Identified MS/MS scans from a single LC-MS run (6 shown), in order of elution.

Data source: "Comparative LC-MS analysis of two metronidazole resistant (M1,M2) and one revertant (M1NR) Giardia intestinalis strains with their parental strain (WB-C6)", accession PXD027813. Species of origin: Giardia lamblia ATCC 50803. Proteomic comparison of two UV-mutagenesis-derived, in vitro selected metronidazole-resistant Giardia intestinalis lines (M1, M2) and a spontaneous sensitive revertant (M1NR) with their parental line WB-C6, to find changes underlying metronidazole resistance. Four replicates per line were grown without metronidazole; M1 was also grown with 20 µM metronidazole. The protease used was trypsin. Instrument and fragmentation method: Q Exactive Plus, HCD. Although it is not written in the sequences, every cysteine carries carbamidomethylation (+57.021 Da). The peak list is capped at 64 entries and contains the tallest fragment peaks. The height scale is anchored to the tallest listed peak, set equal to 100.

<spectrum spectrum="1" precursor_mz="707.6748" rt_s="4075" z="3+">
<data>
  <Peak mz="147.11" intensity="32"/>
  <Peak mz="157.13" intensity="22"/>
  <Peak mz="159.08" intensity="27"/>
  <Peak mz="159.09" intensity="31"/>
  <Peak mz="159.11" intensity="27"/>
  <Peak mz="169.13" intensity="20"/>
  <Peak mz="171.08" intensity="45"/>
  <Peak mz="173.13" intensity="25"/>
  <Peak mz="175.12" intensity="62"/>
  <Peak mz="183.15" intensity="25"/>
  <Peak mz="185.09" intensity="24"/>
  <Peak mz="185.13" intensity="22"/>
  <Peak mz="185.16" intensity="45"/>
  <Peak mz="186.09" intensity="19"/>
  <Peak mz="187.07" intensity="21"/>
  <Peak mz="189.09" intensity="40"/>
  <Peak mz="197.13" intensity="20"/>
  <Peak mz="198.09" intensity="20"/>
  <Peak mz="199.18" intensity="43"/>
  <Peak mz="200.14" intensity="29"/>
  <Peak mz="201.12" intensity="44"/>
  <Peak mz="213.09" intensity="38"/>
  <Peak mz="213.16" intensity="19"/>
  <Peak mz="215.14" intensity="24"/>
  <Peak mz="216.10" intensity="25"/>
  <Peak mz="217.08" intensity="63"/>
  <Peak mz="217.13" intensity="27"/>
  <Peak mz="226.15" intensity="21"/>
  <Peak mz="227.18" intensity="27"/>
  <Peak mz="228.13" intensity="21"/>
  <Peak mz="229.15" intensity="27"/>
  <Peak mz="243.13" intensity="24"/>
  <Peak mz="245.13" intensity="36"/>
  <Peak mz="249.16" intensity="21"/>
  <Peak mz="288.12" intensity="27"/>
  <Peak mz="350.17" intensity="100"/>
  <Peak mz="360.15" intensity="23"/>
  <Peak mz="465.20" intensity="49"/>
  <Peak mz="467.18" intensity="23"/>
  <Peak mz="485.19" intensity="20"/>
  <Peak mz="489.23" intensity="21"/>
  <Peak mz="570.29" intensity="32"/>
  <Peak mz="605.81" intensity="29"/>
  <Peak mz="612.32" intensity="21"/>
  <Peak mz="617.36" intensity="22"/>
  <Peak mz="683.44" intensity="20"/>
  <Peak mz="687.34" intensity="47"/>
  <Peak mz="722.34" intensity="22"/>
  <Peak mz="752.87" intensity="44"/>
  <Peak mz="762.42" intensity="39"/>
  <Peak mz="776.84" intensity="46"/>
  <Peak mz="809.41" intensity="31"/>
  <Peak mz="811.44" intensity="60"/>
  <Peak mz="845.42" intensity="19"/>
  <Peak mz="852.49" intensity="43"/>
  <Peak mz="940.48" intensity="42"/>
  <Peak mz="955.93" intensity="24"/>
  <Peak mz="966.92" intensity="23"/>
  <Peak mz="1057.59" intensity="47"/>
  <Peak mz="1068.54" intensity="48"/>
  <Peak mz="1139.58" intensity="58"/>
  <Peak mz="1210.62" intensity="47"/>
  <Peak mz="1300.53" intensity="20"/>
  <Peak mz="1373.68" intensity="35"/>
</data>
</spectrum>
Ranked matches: {"TDGGTALMYAAQEGHTEIVR with an M+1 precursor": "very strong"}
From protein: Ankyrin repeat protein 1 (GL50803_00102023, A8B9I9)
Organism: Giardia intestinalis
Neutral mass: 2120.003 Da (M+1 peak)
Explained peaks: 217.08 (b2) | 175.12 (y1) | 811.44 (y7) | 1139.58 (y10) | 1068.54 (y9) | 687.34 (y12(2+)) | 1210.62 (y11) | 752.87 (y13(2+)) | 940.48 (y8) | 189.09 (a2) | 1373.68 (y12) | 570.29 (y10(2+)) | 809.41 (y14(2+)) | 605.81 (y11(2+)) | 216.10 (int. GGT) | 617.36 (y5) | 198.09 (int. GGT-H2O) | 485.19 (b6-H2O)

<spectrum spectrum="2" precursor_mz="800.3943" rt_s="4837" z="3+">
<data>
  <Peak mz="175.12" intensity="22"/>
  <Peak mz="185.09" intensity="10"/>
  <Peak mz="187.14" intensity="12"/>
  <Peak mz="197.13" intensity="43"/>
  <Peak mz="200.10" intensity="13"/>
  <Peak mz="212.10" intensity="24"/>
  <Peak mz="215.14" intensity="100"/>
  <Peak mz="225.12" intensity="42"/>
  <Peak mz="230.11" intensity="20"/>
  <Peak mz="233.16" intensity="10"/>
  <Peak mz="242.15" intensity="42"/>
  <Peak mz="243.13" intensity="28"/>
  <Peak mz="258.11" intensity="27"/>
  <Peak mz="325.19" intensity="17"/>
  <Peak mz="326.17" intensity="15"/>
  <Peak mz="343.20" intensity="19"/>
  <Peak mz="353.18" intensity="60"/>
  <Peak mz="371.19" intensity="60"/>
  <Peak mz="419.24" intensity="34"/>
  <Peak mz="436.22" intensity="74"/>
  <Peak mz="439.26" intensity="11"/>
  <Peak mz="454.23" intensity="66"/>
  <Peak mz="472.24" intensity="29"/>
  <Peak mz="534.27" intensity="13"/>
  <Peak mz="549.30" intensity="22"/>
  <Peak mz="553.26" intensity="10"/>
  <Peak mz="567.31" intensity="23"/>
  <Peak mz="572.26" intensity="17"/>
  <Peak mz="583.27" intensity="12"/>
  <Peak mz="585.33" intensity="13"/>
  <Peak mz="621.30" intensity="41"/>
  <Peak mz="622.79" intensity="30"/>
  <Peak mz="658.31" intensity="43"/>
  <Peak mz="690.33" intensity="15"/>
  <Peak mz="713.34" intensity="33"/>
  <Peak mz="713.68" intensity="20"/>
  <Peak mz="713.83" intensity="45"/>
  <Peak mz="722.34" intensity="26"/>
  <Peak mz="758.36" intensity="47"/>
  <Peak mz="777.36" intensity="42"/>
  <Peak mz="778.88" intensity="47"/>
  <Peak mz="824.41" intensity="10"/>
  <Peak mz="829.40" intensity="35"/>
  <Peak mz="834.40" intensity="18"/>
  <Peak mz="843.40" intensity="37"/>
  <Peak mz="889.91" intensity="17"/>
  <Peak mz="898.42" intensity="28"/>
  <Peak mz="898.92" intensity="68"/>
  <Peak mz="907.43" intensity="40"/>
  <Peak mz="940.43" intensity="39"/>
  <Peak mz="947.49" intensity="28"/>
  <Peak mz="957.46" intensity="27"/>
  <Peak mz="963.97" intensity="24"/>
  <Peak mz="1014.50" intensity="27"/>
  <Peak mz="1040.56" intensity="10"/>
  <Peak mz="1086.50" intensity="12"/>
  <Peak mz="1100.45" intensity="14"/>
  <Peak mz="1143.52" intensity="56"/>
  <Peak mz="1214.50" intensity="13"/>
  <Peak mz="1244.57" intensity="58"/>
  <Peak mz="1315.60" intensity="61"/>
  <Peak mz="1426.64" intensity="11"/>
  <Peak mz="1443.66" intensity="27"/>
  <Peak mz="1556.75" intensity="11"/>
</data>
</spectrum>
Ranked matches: {"ELQTLQELQATGEQAHSDLMR with an M+1 precursor": "very strong"}
From protein: Uncharacterized protein (GL50803_0017249, A8BAF5)
Organism: Giardia intestinalis
Neutral mass: 2398.161 Da (M+1 peak)
Explained peaks: 215.14 (a2) | 898.92 (y16-NH3(2+)) | 454.23 (b4-H2O) | 1315.60 (y12) | 353.18 (b3-H2O) | 371.19 (b3) | 1244.57 (y11) | 1143.52 (y10) | 758.36 (y6) | 778.88 (y14(2+)) | 713.83 (y13-NH3(2+)) | 658.31 (y12(2+)) | 225.12 (b2-H2O) | 242.15 (int. LQ) | 621.30 (y5) | 907.43 (y16(2+)) | 940.43 (y8-NH3) | 843.40 (y15(2+)) | 829.40 (y7) | 419.24 (y3) | 713.34 (y13-H2O(2+)) | 622.79 (y11(2+)) | 472.24 (b4) | 898.42 (y16-H2O(2+)) | 243.13 (b2) | 957.46 (y8) | 1014.50 (y18(2+)) | 1443.66 (y13) | 258.11 (int. QE) | 722.34 (y13(2+)) | 212.10 (int. QT-H2O) | 963.97 (y17(2+)) | 567.31 (b5-H2O) | 175.12 (y1) | 230.11 (int. QT) | 343.20 (a3) | 834.40 (y15-H2O(2+)) | 572.26 (y10(2+)) | 200.10 (int. QA) | 534.27 (y4) | 585.33 (b5) | 1086.50 (y9) | 1426.64 (y13-NH3) | 1556.75 (y14) | 824.41 (b7-H2O)

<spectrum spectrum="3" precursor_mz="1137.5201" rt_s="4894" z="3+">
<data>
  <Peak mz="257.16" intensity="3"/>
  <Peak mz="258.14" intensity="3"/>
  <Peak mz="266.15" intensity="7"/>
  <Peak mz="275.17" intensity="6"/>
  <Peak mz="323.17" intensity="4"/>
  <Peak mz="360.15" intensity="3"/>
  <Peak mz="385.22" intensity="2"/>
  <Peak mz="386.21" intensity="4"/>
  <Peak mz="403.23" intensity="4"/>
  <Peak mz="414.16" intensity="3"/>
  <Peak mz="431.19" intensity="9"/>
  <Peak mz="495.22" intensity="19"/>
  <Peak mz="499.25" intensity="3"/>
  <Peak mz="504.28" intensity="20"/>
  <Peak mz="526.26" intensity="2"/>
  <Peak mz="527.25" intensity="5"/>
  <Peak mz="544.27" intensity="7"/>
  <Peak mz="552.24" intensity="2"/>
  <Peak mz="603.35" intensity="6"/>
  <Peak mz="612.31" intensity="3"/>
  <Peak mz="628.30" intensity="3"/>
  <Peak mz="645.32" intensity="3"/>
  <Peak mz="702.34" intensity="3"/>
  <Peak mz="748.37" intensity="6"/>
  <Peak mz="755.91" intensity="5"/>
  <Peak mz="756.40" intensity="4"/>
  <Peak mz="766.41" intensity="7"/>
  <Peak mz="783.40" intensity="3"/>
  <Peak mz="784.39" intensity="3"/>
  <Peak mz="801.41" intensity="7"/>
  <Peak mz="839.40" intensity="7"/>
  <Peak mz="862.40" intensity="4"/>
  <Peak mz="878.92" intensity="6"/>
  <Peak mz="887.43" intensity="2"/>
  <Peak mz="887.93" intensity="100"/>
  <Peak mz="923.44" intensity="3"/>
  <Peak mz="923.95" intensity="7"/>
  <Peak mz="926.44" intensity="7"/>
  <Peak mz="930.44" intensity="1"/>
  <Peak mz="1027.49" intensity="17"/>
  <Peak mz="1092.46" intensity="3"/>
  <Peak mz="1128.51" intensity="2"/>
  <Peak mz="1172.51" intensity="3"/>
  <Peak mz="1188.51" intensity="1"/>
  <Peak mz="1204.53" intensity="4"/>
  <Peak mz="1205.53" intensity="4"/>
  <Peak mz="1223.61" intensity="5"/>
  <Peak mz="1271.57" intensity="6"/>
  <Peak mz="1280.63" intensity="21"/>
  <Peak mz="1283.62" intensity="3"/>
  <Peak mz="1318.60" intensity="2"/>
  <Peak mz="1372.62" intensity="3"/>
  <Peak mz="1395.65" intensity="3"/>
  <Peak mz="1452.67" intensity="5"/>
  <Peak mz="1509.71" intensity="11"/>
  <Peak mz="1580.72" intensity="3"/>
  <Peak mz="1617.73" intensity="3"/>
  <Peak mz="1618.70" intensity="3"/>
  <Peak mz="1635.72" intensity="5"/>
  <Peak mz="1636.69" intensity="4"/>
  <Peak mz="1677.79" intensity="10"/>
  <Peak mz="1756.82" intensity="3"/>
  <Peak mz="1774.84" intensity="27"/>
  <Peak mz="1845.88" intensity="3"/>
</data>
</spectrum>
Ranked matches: {"ASSNAITGVENCISCAPPAGGN[Deamidated]GPVTCYVTQQK with an M+1 precursor": "strong"}
Neutral mass: 3409.538 Da (M+1 peak)
Explained peaks: 887.93 (y17(2+)) | 1774.84 (y17) | 1280.63 (y11) | 504.28 (y4) | 495.22 (int. PPAGGN[Deamidated]) | 1027.49 (y8) | 1509.71 (y14) | 1677.79 (y16) | 431.19 (b5) | 266.15 (int. APP) | 926.44 (y7) | 923.95 (y18(2+) 13C) | 544.27 (b6) | 766.41 (y6) | 839.40 (y16(2+)) | 801.41 (b9) | 878.92 (y17-H2O(2+)) | 603.35 (y5) | 275.17 (y2) | 1452.67 (y13) | 1223.61 (y10) | 1635.72 (b16) | 527.25 (b6-NH3) | 1205.53 (b12 13C) | 323.17 (int. PPAG) | 1204.53 (b12) | 386.21 (y3-NH3) | 403.23 (y3) | 1395.65 (y12) | 1580.72 (y15) | 784.39 (b9-NH3) | 1618.70 (b16-NH3) | 1756.82 (y17-H2O) | 612.31 (y10(2+)) | 923.44 (y18(2+)) | 645.32 (b7) | 258.14 (y2-NH3) | 1845.88 (y18) | 783.40 (b9-H2O) | 257.16 (y2-H2O) | 414.16 (b5-NH3) | 702.34 (b8) | 360.15 (b4) | 628.30 (b7-NH3) | 1617.73 (b16-H2O) | 526.26 (b6-H2O) | 385.22 (y3-H2O) | 930.44 (b10)

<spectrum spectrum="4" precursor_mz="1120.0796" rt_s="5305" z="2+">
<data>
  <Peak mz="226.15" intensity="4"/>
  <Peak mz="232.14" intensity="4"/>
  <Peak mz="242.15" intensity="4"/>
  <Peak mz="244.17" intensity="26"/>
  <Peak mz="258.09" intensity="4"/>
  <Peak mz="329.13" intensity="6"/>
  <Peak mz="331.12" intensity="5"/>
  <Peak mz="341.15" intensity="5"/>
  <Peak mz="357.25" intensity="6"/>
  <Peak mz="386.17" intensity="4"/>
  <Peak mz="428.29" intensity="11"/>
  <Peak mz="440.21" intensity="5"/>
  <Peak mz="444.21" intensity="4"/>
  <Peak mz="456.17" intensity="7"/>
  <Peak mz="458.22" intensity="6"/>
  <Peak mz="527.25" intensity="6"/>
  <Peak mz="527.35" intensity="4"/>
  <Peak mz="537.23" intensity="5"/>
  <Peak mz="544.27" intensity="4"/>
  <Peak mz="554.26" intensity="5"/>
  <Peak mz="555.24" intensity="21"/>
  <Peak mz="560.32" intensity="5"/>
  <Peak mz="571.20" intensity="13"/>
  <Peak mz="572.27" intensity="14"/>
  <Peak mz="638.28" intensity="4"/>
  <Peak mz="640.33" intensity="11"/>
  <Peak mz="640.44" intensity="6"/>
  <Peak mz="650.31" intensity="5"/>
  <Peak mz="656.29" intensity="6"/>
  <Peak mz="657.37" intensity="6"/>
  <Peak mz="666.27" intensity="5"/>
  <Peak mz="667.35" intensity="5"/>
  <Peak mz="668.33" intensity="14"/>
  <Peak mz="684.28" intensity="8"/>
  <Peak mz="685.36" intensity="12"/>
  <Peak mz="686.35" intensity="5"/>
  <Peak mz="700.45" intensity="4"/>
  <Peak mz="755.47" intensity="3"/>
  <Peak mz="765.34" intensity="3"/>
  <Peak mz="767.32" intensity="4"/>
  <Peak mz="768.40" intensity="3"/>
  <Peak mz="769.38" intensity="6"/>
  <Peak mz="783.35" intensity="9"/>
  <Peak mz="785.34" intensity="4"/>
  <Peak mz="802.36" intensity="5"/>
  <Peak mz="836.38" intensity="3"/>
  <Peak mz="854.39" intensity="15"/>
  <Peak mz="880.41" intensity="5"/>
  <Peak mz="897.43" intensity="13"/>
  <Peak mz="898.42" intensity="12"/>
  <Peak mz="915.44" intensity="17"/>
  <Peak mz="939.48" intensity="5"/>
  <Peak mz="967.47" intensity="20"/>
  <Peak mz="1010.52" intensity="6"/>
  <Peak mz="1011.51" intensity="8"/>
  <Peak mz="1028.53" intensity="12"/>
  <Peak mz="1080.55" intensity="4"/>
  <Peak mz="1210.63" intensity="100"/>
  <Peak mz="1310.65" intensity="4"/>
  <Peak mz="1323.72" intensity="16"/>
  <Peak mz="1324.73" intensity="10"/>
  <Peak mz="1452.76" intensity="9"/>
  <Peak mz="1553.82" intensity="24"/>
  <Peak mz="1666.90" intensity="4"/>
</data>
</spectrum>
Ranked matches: {"IGATDNITEIPQDDDLVALPK with an M+1 precursor": "very strong"}
From protein: Uncharacterized protein (GL50803_009183, A8BEW2)
Organism: Giardia intestinalis
Neutral mass: 2238.145 Da (M+1 peak)
Explained peaks: 1210.63 (y11) | 244.17 (y2) | 1553.82 (y14) | 555.24 (b6-NH3) | 915.44 (b9) | 1323.72 (y12) | 668.33 (b7-NH3) | 572.27 (b6) | 571.20 (int. PQDDD) | 897.43 (b9-H2O) | 685.36 (b7) | 1028.53 (b10) | 898.42 (b9-NH3) | 428.29 (y4) | 1452.76 (y13) | 1011.51 (b10-NH3) | 684.28 (int. PQDDDL) | 456.17 (int. PQDD) | 357.25 (y3) | 458.22 (b5) | 640.44 (y6) | 769.38 (b8-NH3) | 1010.52 (b10-H2O) | 554.26 (b6-H2O) | 939.48 (y17-H2O(2+)) | 440.21 (b5-H2O) | 341.15 (int. PQD) | 331.12 (int. TDN) | 242.15 (b3) | 226.15 (y2-H2O) | 527.35 (y5) | 1666.90 (y15) | 444.21 (int. TDNI) | 544.27 (a6) | 768.40 (b8-H2O) | 755.47 (y7)

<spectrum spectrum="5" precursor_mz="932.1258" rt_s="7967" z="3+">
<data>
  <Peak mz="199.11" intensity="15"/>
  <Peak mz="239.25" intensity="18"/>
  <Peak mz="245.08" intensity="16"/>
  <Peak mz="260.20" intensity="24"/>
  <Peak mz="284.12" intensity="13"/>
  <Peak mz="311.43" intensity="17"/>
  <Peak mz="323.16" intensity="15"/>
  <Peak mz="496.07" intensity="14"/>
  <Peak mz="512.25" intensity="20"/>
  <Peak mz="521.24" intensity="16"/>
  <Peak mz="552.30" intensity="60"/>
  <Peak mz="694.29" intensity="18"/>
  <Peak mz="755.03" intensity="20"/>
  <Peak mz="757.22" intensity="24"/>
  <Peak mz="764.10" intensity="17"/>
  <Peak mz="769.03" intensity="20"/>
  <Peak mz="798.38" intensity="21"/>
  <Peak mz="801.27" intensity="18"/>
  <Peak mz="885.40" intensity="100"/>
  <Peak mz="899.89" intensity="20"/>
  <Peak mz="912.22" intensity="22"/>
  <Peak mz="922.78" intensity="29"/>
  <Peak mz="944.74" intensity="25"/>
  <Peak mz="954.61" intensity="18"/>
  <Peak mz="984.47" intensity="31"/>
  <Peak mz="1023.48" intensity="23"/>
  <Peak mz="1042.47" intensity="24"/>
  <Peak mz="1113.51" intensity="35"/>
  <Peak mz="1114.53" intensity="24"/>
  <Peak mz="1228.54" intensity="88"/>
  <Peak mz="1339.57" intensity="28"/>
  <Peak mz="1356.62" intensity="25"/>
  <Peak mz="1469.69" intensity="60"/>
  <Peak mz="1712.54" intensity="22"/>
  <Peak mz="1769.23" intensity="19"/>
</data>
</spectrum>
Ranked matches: {"LATEYAYQTLAVLQDEVSDMYELK with an M+1 precursor": "strong"}
From protein: Coiled-coil protein (GL50803_0015591, A0A644F565)
Organism: Giardia intestinalis
Neutral mass: 2793.356 Da (M+1 peak)
Explained peaks: 885.40 (y7) | 1228.54 (y10) | 1469.69 (y12) | 552.30 (y4) | 1113.51 (y9) | 984.47 (y8) | 1339.57 (y11-NH3) | 1356.62 (y11) | 260.20 (y2) | 1023.48 (b9-H2O) | 798.38 (y6) | 245.08 (int. DE)

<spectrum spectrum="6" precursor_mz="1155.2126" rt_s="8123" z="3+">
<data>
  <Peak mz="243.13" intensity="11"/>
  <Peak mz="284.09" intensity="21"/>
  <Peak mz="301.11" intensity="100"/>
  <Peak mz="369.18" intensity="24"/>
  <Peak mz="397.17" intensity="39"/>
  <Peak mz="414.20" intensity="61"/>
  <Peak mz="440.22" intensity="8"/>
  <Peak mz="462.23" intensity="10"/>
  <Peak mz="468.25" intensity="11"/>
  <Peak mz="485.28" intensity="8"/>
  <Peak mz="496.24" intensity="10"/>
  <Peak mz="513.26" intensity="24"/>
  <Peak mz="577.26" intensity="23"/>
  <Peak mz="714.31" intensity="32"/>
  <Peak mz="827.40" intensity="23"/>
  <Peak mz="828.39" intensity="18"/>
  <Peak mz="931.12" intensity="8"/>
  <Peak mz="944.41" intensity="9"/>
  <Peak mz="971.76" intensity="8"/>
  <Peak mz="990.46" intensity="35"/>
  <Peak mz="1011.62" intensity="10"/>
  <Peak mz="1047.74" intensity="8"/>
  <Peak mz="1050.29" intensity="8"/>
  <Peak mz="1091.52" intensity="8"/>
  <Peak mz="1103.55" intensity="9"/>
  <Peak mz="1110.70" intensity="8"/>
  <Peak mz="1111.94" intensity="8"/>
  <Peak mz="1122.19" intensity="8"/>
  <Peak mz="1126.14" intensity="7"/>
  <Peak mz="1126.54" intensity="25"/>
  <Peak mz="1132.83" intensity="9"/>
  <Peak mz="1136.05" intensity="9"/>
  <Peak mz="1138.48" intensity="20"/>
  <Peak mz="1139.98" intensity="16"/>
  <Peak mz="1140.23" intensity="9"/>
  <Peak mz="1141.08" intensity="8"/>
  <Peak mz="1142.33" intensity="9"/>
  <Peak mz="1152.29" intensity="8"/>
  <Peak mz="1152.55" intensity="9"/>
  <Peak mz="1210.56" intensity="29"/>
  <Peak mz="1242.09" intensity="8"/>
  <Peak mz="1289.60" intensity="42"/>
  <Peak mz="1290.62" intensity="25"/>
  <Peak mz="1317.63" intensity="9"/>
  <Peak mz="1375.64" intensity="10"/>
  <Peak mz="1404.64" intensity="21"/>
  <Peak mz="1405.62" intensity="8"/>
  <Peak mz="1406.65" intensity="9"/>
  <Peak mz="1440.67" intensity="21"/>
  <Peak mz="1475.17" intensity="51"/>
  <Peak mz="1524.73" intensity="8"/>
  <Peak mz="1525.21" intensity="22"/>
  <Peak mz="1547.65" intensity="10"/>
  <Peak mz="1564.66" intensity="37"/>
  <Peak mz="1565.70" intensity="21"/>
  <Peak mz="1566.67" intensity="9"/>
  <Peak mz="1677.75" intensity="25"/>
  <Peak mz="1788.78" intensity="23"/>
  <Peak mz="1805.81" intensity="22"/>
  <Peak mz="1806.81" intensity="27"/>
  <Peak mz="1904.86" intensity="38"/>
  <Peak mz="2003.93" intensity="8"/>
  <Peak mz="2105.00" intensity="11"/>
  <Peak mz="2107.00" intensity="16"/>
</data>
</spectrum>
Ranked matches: {"GNELVAEDTIWETVVQLCDGLEYLHDNSNK with an M+2 precursor": "very strong"}
From protein: non-specific serine/threonine protein kinase (GL50803_002483, A8B6J5)
Organism: Giardia intestinalis
Neutral mass: 3462.616 Da (M+2 peak)
Explained peaks: 301.11 (b3) | 414.20 (b4) | 1475.17 (y25(2+)) | 1289.60 (y11) | 397.17 (b4-NH3) | 1904.86 (y16) | 1564.66 (y13) | 990.46 (y8) | 714.31 (y6) | 1210.56 (y20(2+)) | 1806.81 (y15 13C) | 1677.75 (y14) | 513.26 (b5) | 827.40 (y7) | 1788.78 (y15-NH3) | 577.26 (y5) | 1805.81 (y15) | 1440.67 (b13-H2O) | 1404.64 (y12) | 284.09 (b3-NH3) | 243.13 (int. EL) | 2105.00 (y18) | 496.24 (b5-NH3) | 462.23 (y4) | 1547.65 (y13-NH3) | 1317.63 (y22(2+)) | 944.41 (y16-NH3(2+)) | 2003.93 (y17) | 1524.73 (y26(2+))